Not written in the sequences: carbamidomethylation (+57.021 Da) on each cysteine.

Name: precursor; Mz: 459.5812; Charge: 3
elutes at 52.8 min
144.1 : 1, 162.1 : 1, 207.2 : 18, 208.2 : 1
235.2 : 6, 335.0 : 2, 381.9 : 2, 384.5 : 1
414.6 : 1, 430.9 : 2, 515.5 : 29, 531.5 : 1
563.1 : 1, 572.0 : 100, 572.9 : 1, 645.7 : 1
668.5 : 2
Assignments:
515.5  y8 2+
572.0  y9 2+ +I
381.9  y9 3+
430.9  y10 3+ +F
235.2  b2 +SF
207.2  a2
Putative IDs:
- SFIDFVHLKDR: 99%
Chemical formula: C64H97N17O17; Precursor mass error: -2.2 ppm; Intensity explained: 91%; Bond coverage: 3 of 10; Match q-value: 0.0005; Protein: Period circadian protein (per, P07663); Position in protein: 273-283; Protein's organism: Drosophila melanogaster; Residues the ladder does not order: D4-R11

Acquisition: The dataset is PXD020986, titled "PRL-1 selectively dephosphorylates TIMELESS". The sample under study is from Drosophila melanogaster. Sample conditions: strain: S2; material: cells, immunoprecipitated gel band. Enzyme: trypsin. Mass spectrometer: LTQ Orbitrap Elite. Fragmentation method: CID. Fragments were measured at unit resolution, so match them within 0.5 m/z.